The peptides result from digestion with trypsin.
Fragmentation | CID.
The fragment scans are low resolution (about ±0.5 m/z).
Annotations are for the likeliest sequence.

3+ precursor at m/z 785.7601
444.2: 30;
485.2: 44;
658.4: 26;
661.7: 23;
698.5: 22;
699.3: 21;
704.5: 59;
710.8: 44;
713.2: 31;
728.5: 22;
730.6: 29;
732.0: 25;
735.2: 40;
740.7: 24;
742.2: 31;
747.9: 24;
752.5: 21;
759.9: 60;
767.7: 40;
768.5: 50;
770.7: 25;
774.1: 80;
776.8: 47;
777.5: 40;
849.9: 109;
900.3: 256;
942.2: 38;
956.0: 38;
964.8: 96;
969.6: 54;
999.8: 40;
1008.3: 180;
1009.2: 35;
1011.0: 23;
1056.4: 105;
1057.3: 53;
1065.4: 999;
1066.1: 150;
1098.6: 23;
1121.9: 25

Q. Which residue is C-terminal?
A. K = lysine.

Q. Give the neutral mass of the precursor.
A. Multiplying (m/z − 1.00728) by 3 gives a neutral mass of 2354.258 Da.

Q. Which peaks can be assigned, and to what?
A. 735.2 (y12++), 849.9 (y14++), 900.3 (y15++), 964.8 (y16++), 1008.3 (y17++), 1065.4 (y18++), 1121.9 (y19++), 1056.4 (y18-H2O++)

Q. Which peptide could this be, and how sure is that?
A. LINSETTQEQLEPIIEEIKK
Confidence: very high

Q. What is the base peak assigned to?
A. The peak at m/z 1065.4 is the ion y18++, which here means the last 18 residues (NSETTQEQLEPIIEEIKK), charge 2+.

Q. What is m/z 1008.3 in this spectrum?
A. It is y17++ at m/z 1008.3: the last 17 residues (SETTQEQLEPIIEEIKK), charge 2+.